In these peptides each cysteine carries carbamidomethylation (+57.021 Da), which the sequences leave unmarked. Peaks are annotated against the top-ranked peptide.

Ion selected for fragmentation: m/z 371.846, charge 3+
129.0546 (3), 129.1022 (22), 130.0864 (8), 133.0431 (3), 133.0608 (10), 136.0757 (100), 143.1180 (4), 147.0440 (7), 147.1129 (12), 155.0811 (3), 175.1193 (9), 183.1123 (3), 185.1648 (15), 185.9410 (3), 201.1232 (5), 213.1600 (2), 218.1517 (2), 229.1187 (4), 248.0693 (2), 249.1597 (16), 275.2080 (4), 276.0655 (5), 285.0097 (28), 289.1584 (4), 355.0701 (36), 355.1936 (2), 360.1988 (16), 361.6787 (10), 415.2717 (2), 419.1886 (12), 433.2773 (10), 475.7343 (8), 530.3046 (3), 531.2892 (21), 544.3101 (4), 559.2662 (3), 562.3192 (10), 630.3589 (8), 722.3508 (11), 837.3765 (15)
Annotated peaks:
| m/z | ion |
|---|---|
| 147.1129 | y1 +K |
| 275.2080 | y2 +K |
| 433.2773 | y4 +GT |
| 562.3192 | y5 +E |
| 722.3508 | y6 +C |
| 361.6787 | y6^2 |
| 837.3765 | y7 +D |
| 419.1886 | y7^2 |
| 475.7343 | y8^2 +L |
| 129.1022 | y1-18 |
| 130.0864 | y1-17 |
| 544.3101 | y5-18 |
| 249.1597 | a2 |
| 201.1232 | int LD-28 |
| 229.1187 | int LD |
| 248.0693 | int DC-28 |
| 276.0655 | int DC |
| 133.0431 | C(cam) immonium |
| 136.0757 | Y immonium |
Likeliest peptide: YLDCEGTKK [firm]
Elemental formula: C47H76N12O17S
Calculated mass: 1112.5172 Da
Explained intensity: 58%
Protein: Prothrombin (f2, A0A8C4GZG9)
Protein positions: 85-93
Taxon: Dicentrarchus labrax
Measured neutral mass: 1112.516 Da
Residues the ladder does not order: G6-T7

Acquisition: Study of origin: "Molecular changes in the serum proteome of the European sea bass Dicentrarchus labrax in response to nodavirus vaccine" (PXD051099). Taxonomy: Dicentrarchus labrax. Experimental condition: material: blood serum. Proteins were subjected to digestion with trypsin. Instrument | Orbitrap Exploris 480.